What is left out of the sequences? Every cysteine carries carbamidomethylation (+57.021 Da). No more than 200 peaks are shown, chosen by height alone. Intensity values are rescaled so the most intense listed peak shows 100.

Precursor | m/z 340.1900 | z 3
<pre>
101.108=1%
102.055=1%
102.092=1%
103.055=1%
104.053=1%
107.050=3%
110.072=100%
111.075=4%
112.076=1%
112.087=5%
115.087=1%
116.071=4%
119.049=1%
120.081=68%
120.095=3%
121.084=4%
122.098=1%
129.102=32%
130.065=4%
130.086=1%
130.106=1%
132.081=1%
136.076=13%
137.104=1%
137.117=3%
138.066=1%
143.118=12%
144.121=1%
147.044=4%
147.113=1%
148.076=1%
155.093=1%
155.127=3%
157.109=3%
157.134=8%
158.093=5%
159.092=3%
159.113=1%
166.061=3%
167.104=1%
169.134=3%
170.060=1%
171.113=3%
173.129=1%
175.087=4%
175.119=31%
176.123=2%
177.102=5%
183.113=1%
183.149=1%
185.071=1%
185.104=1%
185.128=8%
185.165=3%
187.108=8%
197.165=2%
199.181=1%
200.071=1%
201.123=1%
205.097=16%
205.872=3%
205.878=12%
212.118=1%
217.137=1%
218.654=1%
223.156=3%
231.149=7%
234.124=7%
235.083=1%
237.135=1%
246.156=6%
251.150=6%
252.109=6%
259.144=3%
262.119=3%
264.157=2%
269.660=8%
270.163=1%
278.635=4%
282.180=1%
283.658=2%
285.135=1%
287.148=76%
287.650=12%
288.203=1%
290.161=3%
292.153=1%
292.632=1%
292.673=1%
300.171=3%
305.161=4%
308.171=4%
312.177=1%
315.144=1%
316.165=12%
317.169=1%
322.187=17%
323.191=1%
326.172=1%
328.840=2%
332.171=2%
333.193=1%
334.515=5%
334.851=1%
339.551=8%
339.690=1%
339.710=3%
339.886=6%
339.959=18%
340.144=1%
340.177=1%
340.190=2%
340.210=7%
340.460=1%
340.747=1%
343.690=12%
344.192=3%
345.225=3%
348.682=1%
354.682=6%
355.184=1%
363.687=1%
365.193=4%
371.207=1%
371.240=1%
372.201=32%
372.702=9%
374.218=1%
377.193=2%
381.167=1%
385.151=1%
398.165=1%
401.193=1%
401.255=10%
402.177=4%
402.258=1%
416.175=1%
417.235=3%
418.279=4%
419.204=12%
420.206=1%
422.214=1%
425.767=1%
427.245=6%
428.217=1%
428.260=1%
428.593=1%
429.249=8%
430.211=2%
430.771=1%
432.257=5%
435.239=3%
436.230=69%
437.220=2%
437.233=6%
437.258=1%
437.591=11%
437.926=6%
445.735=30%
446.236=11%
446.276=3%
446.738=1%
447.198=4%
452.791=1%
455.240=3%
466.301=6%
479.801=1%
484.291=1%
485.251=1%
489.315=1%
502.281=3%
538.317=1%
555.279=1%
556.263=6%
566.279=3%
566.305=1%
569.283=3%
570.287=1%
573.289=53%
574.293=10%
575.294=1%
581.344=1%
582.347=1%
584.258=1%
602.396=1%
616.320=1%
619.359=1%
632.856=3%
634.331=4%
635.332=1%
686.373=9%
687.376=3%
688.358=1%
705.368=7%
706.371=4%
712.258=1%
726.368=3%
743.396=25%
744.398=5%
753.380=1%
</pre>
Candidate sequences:
1. KFGLHNFR: 99%
Formula: C48H71N15O10 | Mass error: -2.6 ppm | Matched intensity: 67% | Backbone bonds with an ion: 7 of 7 | Protein match: RecQ-like DNA helicase BLM (BLM, P54132) | Protein's organism: Homo sapiens | Order taken from the database: none
Identified fragments:
  175.119 y1
  322.187 y2
  436.230 y3
  573.289 y4
  287.148 y4²⁺
  686.373 y5
  343.690 y5²⁺
  743.396 y6
  372.201 y6²⁺
  445.735 y7²⁺
  333.193 b3
  446.276 b4
  157.109 y1-H2O
  158.093 y1-NH3
  305.161 y2-NH3
  419.204 y3-NH3
  555.279 y4-H2O
  556.263 y4-NH3
  278.635 y4-NH3²⁺
  726.368 y6-NH3
  363.687 y6-NH3²⁺
  437.220 y7-NH3²⁺
  259.144 b2-NH3
  316.165 b3-NH3
  429.249 b4-NH3
  566.305 b5-NH3
  283.658 b5-NH3²⁺
  101.108 a1
  418.279 a4
  334.515 precursor-NH3³⁺
  340.190 precursor³⁺
  143.118 GL-CO internal
  171.113 GL internal
  177.102 FG-CO internal
  205.097 FG internal
  223.156 LH-CO internal
  234.124 NF-CO internal
  251.150 LH internal
  252.109 HN internal
  262.119 NF internal
  308.171 GLH internal
  365.193 LHN internal
  422.214 GLHN internal
  455.240 FGLH internal
  110.072 immonium H
  112.087 immonium R-NH3
  120.081 immonium F
  111.075 immonium H+i
  121.084 immonium F+i
  144.121 GL-CO internal+i
  176.123 y1+i
  287.650 y4²⁺+i
  317.169 b3-NH3+i
  323.191 y2+i
  334.851 precursor-NH3³⁺+i
  344.192 y5²⁺+i
  372.702 y6²⁺+i
  420.206 y3-NH3+i
  437.233 y3+i
  446.236 y7²⁺+i
  446.738 y7²⁺+2i
  574.293 y4+i
  575.294 y4+2i
  687.376 y5+i
  744.398 y6+i

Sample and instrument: The sample material stems from Homo sapiens. Sample conditions: strain: HEK293; material: cells; method: SILAC labelling; fraction: 13. Protease for the digest: trypsin. Peptides were fragmented with HCD.